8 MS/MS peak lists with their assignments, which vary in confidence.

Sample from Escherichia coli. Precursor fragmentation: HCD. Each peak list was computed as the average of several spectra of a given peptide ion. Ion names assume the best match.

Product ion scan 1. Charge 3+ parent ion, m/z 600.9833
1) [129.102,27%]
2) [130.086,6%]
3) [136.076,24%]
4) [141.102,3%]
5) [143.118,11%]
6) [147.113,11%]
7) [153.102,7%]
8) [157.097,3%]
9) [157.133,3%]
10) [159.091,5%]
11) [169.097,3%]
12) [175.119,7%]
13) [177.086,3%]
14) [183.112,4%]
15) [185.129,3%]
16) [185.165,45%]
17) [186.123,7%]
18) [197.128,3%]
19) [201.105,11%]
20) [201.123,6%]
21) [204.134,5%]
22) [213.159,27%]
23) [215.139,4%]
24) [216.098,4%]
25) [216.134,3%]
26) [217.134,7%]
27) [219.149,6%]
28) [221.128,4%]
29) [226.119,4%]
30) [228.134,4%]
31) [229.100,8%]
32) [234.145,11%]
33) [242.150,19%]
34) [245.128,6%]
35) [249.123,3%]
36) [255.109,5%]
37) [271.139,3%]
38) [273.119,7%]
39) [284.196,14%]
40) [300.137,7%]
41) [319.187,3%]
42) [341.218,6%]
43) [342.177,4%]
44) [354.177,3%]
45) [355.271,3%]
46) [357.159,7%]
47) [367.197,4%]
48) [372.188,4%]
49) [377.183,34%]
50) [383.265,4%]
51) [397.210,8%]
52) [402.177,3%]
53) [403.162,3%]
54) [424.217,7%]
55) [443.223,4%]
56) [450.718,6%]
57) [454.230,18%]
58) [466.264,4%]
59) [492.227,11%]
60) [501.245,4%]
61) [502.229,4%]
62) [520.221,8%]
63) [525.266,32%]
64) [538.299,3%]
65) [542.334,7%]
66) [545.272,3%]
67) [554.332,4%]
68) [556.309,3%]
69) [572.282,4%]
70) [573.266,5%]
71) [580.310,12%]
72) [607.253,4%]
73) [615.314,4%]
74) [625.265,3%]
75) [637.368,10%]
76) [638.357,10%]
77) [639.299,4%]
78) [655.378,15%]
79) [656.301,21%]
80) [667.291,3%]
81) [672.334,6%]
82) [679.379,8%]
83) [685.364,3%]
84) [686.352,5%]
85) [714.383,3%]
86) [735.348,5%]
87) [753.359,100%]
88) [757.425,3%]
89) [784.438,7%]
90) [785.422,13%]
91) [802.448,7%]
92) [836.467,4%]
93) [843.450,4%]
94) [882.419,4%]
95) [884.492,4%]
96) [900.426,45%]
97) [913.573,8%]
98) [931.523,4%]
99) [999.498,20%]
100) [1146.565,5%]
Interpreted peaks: 147.113 is y1, 234.145 is y2, 397.210 is y3, 454.230 is y4, 525.266 is y5, 656.301 is y6, 753.359 is y7, 377.183 is y7^2, 900.426 is y8, 450.718 is y8^2, 999.498 is y9, 1146.565 is y10, 213.159 is b2, 284.196 is b3, 383.265 is b4, 554.332 is b6, 655.378 is b7, 802.448 is b8, 129.102 is y1-18, 130.086 is y1-17, 216.134 is y2-18, 735.348 is y7-18, 882.419 is y8-18, 637.368 is b7-18, 638.357 is b7-17, 784.438 is b8-18, 785.422 is b8-17, 884.492 is b9-17, 185.165 is a2, 355.271 is a4, 157.097 is internal VG, 201.105 is internal PM-28, 216.098 is internal NT, 217.134 is internal FP-28, 221.128 is internal TF-28, 228.134 is internal AVG, 229.100 is internal PM, 245.128 is internal FP, 249.123 is internal TF, 255.109 is internal GNT-18, 271.139 is internal VGN, 273.119 is internal GNT, 300.137 is internal PMA, 342.177 is internal AVGN, 357.159 is internal PMAG, 372.188 is internal VGNT, 520.221 is internal PMAGY, 607.253 is internal PMAGYS, 136.076 is immonium Y
Hits:
#1 LVAVGNTFVFPMAGYSK - 0.99
Mods: none
Intensity explained: 71%

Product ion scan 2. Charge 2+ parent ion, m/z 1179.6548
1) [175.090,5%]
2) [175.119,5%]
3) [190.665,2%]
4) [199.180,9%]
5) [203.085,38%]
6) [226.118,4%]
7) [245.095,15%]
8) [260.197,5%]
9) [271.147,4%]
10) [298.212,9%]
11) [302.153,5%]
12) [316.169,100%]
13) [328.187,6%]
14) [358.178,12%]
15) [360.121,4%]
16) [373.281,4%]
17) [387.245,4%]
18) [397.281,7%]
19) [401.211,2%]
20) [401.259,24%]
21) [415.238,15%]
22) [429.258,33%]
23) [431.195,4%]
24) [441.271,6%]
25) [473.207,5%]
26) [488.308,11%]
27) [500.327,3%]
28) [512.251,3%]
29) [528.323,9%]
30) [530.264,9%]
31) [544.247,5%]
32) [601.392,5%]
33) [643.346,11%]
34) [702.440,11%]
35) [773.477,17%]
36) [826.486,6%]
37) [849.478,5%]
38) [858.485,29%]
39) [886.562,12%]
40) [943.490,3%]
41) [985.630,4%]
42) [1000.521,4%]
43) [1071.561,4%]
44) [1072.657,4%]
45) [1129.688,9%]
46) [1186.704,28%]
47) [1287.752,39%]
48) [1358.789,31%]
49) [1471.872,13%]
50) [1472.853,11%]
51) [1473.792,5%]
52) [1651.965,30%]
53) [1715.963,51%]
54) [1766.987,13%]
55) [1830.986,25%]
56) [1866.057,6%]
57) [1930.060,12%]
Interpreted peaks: 260.197 is y2, 373.281 is y3, 488.308 is y4, 601.392 is y5, 702.440 is y6, 773.477 is y7, 886.562 is y8, 985.630 is y9, 1072.657 is y10, 1129.688 is y11, 1186.704 is y12, 1287.752 is y13, 1358.789 is y14, 1471.872 is y15, 1715.963 is y17, 858.485 is y17^2, 1830.986 is y18, 1930.060 is y19, 203.085 is b2, 316.169 is b3, 429.258 is b4, 528.323 is b5, 643.346 is b6, 1000.521 is b9, 1071.561 is b10, 1651.965 is y17-64, 826.486 is y17-64^2, 849.478 is y17-18^2, 1766.987 is y18-64, 1866.057 is y19-64, 175.090 is a2, 401.259 is a4, 500.327 is a5, 245.095 is internal PM(+15.99), 298.212 is internal ALI, 328.187 is internal IVD, 358.178 is internal PM(+15.99)L, 360.121 is internal DPM(+15.99), 397.281 is internal ALIV, 441.271 is internal LIVD, 473.207 is internal DPM(+15.99)L, 530.264 is internal PM(+15.99)LAT, 1472.853 is y15 M+1
Hits:
#1 MALIVDPM(+15.99)LATGGSVIATIDLLK - 0.99
Mods: oxidation on M8
Intensity explained: 91%

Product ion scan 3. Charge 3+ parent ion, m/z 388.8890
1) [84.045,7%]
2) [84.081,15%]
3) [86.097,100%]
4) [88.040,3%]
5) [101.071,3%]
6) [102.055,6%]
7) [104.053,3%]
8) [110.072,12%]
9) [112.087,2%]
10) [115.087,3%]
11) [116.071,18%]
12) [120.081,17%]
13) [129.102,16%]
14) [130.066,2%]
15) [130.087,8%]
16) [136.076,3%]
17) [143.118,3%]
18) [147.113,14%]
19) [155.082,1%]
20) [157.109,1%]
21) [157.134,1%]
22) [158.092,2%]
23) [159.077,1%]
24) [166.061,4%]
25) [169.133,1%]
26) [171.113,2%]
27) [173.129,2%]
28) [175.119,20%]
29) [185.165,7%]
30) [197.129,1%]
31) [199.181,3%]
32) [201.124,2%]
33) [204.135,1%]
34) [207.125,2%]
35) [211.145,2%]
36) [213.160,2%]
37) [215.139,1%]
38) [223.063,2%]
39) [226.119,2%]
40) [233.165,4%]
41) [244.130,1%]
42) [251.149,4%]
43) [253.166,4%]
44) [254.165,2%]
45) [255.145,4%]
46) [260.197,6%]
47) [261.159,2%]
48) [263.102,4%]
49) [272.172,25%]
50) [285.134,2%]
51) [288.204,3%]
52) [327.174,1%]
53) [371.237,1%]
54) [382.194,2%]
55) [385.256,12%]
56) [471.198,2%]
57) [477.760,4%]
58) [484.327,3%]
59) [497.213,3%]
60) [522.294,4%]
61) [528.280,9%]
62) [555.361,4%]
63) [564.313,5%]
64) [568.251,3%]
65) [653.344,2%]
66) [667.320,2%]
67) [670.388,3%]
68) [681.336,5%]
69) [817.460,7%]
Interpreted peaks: 175.119 is y1, 272.172 is y2, 385.256 is y3, 484.327 is y4, 555.361 is y5, 670.388 is y6, 817.460 is y7, 477.760 is y8^2, 211.145 is b2, 681.336 is b6, 157.109 is y1-18, 158.092 is y1-17, 254.165 is y2-18, 255.145 is y2-17, 653.344 is a6, 143.118 is internal AV-28, 171.113 is internal AV, 185.165 is internal VI-28, 213.160 is internal VI, 263.102 is internal FD, 285.134 is internal HF, 382.194 is internal PHF, 471.198 is internal HFDA, 497.213 is internal PHFD, 568.251 is internal PHFDA, 667.320 is internal PHFDAV, 86.097 is immonium L/I, 88.040 is immonium D, 110.072 is immonium H, 112.087 is immonium R-17, 120.081 is immonium F
Hits:
#1 LPHFDAVIPR - 0.99
Mods: none
Intensity explained: 61%

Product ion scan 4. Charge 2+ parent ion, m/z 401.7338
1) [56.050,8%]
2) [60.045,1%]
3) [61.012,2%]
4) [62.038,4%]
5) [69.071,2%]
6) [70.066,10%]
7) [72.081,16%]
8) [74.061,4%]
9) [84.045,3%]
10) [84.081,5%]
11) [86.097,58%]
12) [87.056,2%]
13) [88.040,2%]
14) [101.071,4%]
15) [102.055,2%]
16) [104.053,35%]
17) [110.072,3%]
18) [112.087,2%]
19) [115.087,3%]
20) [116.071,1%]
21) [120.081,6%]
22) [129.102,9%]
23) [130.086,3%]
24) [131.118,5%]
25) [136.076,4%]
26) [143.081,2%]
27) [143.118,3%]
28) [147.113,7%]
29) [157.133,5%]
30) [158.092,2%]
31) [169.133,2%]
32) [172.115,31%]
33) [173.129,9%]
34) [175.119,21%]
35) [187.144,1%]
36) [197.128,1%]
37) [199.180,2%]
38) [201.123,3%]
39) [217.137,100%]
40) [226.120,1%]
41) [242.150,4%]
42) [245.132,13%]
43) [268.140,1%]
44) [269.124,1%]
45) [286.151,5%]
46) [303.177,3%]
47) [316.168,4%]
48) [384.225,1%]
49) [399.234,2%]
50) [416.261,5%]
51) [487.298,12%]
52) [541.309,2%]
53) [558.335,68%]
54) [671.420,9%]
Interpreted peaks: 175.119 is y1, 303.177 is y2, 416.261 is y3, 487.298 is y4, 558.335 is y5, 671.420 is y6, 245.132 is b2, 316.168 is b3, 158.092 is y1-17, 286.151 is y2-17, 399.234 is y3-17, 541.309 is y5-17, 217.137 is a2, 115.087 is internal AA-28, 143.081 is internal AA, 242.150 is internal LQ, 384.225 is internal AALQ, 84.045 is immonium Q-17, 86.097 is immonium L/I, 101.071 is immonium Q, 104.053 is immonium M, 112.087 is immonium R-17
Hits:
#1 MIAALQR - 0.99
Mods: none
Intensity explained: 69%

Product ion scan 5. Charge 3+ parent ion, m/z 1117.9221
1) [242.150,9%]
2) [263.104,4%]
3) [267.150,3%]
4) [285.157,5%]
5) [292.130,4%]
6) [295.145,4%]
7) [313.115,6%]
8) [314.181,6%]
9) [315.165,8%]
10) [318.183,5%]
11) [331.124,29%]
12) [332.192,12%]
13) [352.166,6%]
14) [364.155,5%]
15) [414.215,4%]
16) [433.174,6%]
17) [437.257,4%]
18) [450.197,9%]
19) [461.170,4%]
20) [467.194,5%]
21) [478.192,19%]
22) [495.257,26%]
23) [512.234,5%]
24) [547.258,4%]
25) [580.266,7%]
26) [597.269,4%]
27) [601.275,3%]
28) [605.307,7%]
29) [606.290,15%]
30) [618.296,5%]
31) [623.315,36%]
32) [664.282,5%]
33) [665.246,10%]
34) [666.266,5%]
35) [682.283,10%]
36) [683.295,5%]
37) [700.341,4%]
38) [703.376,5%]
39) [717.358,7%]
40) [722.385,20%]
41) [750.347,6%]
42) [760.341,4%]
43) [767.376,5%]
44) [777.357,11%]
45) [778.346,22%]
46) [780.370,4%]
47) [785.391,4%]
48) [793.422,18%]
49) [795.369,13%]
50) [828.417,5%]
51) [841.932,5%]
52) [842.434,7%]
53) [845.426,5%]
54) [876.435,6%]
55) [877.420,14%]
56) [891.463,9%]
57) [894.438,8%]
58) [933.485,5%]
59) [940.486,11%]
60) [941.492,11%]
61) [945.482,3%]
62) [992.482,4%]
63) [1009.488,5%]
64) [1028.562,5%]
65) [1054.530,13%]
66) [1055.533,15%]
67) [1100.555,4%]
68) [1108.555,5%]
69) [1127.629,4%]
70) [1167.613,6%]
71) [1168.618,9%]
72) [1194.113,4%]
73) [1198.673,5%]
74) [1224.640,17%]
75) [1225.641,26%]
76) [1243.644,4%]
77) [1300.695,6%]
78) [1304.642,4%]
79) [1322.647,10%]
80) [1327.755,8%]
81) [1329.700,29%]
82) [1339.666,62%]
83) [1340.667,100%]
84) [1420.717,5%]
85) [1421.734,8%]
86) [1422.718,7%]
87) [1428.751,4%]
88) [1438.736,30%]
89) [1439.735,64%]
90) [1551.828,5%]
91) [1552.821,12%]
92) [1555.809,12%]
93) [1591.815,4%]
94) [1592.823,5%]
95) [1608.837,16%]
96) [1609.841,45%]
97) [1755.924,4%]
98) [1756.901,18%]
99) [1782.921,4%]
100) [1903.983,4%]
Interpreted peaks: 703.376 is y7, 933.485 is y9, 1329.700 is y12, 1428.751 is y13, 1194.113 is y22^2, 1243.644 is y23^2, 1555.809 is y29^2, 242.150 is b2, 1028.562 is y10-18, 1608.837 is b15-17
Hits:
#1 LQPGDEIIVSVAEHHANLVPWLMVAQQTGAK - 0.60
#2 other - 0.40

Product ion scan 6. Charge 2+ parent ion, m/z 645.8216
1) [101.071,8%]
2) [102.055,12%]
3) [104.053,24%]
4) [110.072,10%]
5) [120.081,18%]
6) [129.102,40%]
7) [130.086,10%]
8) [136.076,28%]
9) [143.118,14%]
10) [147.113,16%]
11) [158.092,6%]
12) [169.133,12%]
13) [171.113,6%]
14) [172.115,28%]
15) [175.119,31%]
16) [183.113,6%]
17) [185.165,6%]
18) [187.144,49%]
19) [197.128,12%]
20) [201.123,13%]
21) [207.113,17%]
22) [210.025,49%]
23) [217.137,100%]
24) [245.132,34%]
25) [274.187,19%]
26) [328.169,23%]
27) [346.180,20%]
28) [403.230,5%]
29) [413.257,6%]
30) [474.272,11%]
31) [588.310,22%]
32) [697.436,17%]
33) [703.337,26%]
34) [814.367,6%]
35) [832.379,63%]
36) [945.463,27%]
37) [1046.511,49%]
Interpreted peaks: 175.119 is y1, 274.187 is y2, 403.230 is y3, 474.272 is y4, 832.379 is y7, 945.463 is y8, 1046.511 is y9, 245.132 is b2, 346.180 is b3, 588.310 is b5, 703.337 is b6, 158.092 is y1-17, 814.367 is y7-18, 328.169 is b3-18, 217.137 is a2, 102.055 is immonium E, 104.053 is immonium M
Hits:
#1 MLTIEDNAEVR - 0.99
Mods: none
Intensity explained: 57%

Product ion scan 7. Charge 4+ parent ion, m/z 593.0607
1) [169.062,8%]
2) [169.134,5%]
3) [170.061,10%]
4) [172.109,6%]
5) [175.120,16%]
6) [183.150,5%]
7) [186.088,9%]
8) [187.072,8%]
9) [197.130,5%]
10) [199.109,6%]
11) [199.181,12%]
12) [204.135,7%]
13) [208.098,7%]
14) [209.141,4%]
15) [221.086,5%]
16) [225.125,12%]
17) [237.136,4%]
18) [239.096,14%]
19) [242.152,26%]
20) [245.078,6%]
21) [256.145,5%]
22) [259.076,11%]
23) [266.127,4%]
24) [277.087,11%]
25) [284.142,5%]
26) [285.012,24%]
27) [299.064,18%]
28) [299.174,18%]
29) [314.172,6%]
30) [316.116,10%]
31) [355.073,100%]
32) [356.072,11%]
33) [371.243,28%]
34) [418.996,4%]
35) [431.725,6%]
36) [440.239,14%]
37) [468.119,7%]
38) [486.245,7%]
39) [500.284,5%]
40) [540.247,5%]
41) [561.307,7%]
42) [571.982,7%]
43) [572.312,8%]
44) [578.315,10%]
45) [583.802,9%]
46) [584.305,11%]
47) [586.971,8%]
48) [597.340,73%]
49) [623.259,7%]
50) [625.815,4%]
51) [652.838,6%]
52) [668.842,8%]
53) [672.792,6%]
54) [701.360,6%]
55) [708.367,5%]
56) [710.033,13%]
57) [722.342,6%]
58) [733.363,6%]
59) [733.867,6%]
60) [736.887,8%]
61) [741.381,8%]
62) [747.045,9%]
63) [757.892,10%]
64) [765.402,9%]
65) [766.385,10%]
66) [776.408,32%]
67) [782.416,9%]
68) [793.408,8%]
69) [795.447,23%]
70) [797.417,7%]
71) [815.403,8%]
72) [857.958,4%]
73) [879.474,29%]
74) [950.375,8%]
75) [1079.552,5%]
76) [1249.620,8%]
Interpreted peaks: 175.120 is y1, 371.243 is y3, 500.284 is y4, 597.340 is y5, 299.174 is y5^2, 782.416 is y7, 879.474 is y8, 440.239 is y8^2, 1079.552 is y10, 736.887 is y13^2, 571.982 is y15^3, 710.033 is y19^3, 242.152 is b2, 708.367 is y6-17, 765.402 is y7-17, 431.725 is y8-17^2, 225.125 is b2-17, 766.385 is b7-18, 701.360 is b12-18^2, 316.116 is internal ADE, 572.312 is y15^3 M+1
Hits:
#1 LQADEVQLHQKEAPGQPEPVR - 0.99
Mods: none
Intensity explained: 36%

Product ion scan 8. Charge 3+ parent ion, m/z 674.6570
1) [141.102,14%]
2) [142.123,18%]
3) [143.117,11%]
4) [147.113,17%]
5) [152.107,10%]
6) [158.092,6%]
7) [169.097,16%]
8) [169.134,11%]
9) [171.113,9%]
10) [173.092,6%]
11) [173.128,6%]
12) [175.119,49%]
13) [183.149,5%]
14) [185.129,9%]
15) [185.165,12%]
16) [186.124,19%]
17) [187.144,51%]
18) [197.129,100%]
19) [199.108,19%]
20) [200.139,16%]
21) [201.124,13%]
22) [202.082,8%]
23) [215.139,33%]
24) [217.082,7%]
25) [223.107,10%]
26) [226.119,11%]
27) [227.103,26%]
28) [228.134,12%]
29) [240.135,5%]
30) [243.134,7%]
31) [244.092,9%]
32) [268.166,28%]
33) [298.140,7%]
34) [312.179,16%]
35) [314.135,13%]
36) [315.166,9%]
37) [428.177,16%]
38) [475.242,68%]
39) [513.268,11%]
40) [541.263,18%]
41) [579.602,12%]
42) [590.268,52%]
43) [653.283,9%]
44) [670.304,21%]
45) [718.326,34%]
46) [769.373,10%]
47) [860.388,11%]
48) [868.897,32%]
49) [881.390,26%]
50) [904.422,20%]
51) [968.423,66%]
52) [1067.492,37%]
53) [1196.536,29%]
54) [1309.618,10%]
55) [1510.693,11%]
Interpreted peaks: 175.119 is y1, 312.179 is y2, 475.242 is y3, 590.268 is y4, 718.326 is y5, 881.390 is y6, 968.423 is y7, 1067.492 is y8, 1196.536 is y9, 1309.618 is y10, 1510.693 is y12, 868.897 is y14^2, 579.602 is y14^3, 904.422 is y15^2, 215.139 is b2, 158.092 is y1-17, 860.388 is y14-17^2, 197.129 is b2-18, 268.166 is b3-18, 187.144 is a2, 141.102 is internal AP-28, 169.097 is internal AP, 173.092 is internal TA, 199.108 is internal PE-28, 200.139 is internal NL-28, 202.082 is internal SN, 217.082 is internal ES, 227.103 is internal PE, 228.134 is internal NL, 243.134 is internal LE, 244.092 is internal QN(+0.98), 298.140 is internal APE, 314.135 is internal PES, 315.166 is internal SNL, 428.177 is internal PESN, 541.263 is internal PESNL, 670.304 is internal PESNLE
Hits:
#1 LTAPESNLEVSYQN(+0.98)YHR - 0.99
Mods: deamidation on N14
Intensity explained: 82%